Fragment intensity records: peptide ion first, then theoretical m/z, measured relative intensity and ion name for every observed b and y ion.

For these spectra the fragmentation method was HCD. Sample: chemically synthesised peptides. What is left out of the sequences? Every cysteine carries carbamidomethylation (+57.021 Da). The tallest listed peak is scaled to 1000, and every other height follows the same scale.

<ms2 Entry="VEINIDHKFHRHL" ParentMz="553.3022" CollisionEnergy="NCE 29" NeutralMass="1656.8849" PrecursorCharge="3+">
<mzs>715.394 658.852 779.916 229.118 487.775 545.289 601.831 709.389 562.321 269.161 425.262 456.245 837.484 974.543 132.102 342.202 419.246 1089.570</mzs>
<intensities>1000 480 440 380 210 100 90 80 50 40 30 30 30 30 20 20 10 10</intensities>
<assignment>"y11++" "y10++" "y12++" "b2" "y7++" "y8++" "y9++" "y5" "y4" "y2" "y3" "b4" "y6" "y7" "y1" "b3" "y6++" "y8"</assignment>
</ms2>

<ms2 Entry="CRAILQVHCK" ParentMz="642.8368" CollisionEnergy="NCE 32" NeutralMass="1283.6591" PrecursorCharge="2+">
<mzs>307.143 841.471 978.530 742.403 444.202 489.769 569.784 501.260 543.271 614.344 147.113 317.139 784.413 371.705 968.535</mzs>
<intensities>1000 912 618 471 441 412 294 118 118 118 88 88 88 59 59</intensities>
<assignment>"y2" "b7" "b8" "b6" "y3" "b8++" "b9++" "b4" "y4" "b5" "y1" "b2" "y6" "b6++" "y8"</assignment>
</ms2>

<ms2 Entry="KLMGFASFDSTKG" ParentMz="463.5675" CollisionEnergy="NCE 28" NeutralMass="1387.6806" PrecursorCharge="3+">
<mzs>507.241 577.317 648.354 654.309 392.214 735.386 741.341 327.658 204.134 430.248 305.182 371.174 812.378 373.227 324.681 368.197 242.186 254.124 882.454 196.611</mzs>
<intensities>1000 540 390 380 370 330 330 180 170 140 100 60 60 50 40 40 30 30 20 10</intensities>
<assignment>"y5" "b5" "b6" "y6" "y4" "b7" "y7" "y6++" "y2" "b4" "y3" "y7++" "y8" "b3" "b6++" "b7++" "b2" "y5++" "b8" "y4++"</assignment>
</ms2>

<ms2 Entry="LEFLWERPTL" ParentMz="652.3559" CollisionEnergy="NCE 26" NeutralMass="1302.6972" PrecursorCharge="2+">
<mzs>801.425 243.134 390.202 1061.578 615.346 914.509 486.303 330.202 503.286 531.293 974.509 1190.620 401.216 689.366 457.758 586.809 818.408 1172.610 487.758 536.285 595.814</mzs>
<intensities>1000 700 540 500 420 340 180 120 110 110 110 60 50 50 20 20 20 20 10 10 10</intensities>
<assignment>"y6" "b2" "b3" "y8" "y5" "y7" "y4" "y3" "b4" "y8++" "b7" "y9" "y6++" "b5" "y7++" "b9++" "b6" "b9" "b7++" "b8++" "y9++"</assignment>
</ms2>

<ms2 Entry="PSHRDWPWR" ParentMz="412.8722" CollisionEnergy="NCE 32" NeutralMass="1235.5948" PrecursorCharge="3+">
<mzs>570.278 175.119 644.330 458.251 526.762 297.143 361.198 759.357 593.279 185.092 229.629 390.183 531.749 779.358</mzs>
<intensities>1000 430 360 280 270 90 80 80 50 40 40 40 20 20</intensities>
<assignment>"y8++" "y1" "y4" "y3" "y7++" "b5++" "y2" "y5" "b5" "b2" "y3++" "b6++" "b8++" "b6"</assignment>
</ms2>